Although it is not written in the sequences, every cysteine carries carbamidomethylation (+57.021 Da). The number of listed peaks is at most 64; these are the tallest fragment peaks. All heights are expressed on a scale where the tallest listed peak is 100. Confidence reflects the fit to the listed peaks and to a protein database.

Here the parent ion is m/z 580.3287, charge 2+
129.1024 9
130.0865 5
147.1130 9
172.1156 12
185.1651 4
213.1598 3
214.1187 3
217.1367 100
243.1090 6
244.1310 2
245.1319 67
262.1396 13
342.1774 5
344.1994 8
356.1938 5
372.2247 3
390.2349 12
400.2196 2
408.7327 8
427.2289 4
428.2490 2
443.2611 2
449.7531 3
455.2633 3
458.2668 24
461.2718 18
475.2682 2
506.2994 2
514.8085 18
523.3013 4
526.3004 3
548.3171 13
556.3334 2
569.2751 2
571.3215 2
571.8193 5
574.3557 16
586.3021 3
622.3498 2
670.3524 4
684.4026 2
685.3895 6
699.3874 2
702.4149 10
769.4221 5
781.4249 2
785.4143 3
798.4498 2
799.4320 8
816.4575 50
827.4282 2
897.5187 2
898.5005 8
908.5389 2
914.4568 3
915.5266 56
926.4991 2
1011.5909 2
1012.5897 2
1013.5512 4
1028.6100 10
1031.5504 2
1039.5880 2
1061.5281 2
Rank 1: MLVNQLAKDK
Est. probability: 99%
PTMs: none
Monoisotopic mass: 1158.6431 Da
Precursor mass error: -0.2 ppm
Observed mass: 1158.643 Da
Residues the ladder does not order: none
Ions assigned: y1-H2O 129.1024 | y1-NH3 130.0865 | y1 147.1130 | internal LV-CO 185.1651 | internal LV 213.1598 | internal VN 214.1187 | a2 217.1367 | internal NQ 243.1090 | y2-H2O 244.1310 | b2 245.1319 | y2 262.1396 | internal VNQ 342.1774 | b3 344.1994 | internal NQL 356.1938 | y3-H2O 372.2247 | y3 390.2349 | y7-NH3(2+) 400.2196 | y7(2+) 408.7327 | internal NQLA 427.2289 | internal LAKD 428.2490 | y4-H2O 443.2611 | y8-NH3(2+) 449.7531 | internal LVNQ 455.2633 | y8(2+) 458.2668 | y4 461.2718 | y9-NH3(2+) 506.2994 | y9(2+) 514.8085 | b5-NH3 569.2751 | prec-H2O(2+) 571.3215 | prec-NH3(2+) 571.8193 | y5 574.3557 | b5 586.3021 | y6-H2O 684.4026 | y6-NH3 685.3895 | b6 699.3874 | y6 702.4149 | y7-H2O 798.4498 | y7-NH3 799.4320 | y7 816.4575 | y8-H2O 897.5187 | y8 915.5266 | y9-NH3 1011.5909 | y9-NH3 isotope 1012.5897 | b9 1013.5512 | y9 1028.6100

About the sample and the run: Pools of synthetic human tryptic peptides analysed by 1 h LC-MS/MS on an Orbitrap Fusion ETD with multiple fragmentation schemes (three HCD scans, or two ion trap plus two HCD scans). Sample details: run type: standard. Peptides were fragmented with HCD. Sample: chemically synthesised peptides.